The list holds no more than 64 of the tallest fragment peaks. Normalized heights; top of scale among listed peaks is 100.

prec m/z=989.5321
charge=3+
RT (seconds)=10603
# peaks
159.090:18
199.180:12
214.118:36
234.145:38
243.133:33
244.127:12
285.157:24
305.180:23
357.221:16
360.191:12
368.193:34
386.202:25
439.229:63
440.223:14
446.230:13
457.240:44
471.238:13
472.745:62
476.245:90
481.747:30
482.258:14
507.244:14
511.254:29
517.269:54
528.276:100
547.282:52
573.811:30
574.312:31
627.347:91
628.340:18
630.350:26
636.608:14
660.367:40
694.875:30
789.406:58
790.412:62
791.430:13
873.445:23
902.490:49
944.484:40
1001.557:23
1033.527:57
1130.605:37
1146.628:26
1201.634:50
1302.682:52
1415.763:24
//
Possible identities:
1. [+57.0215]-VGATAAVYTAAILEYLTAEVLELAGNASK | 0.65
2. another sequence or form | 0.35
Observed mass: 2965.574 Da
Identified fragments: 214.118 b2+; 234.145 y2+; 243.133 int. LE; 244.127 int. ATA; 285.157 b3+; 305.180 y3+; 368.193 b4-H2O+; 386.202 b4+; 439.229 b5-H2O+; 457.240 b5+; 476.245 y5+; 507.244 int. EYLT; 528.276 b6+; 547.282 y6+; 627.347 b7+; 660.367 y7+; 789.406 y8+; 790.412 b8+; 873.445 b9-H2O+; 902.490 y9+; 944.484 b10-H2O+; 1001.557 y10+; 1033.527 b11+; 1130.605 y11+; 1146.628 b12+; 1201.634 y12+; 1302.682 y13+; 1415.763 y14+

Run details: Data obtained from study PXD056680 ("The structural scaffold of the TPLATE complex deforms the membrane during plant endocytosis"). Species: Arabidopsis thaliana. The peptides result from digestion with trypsin.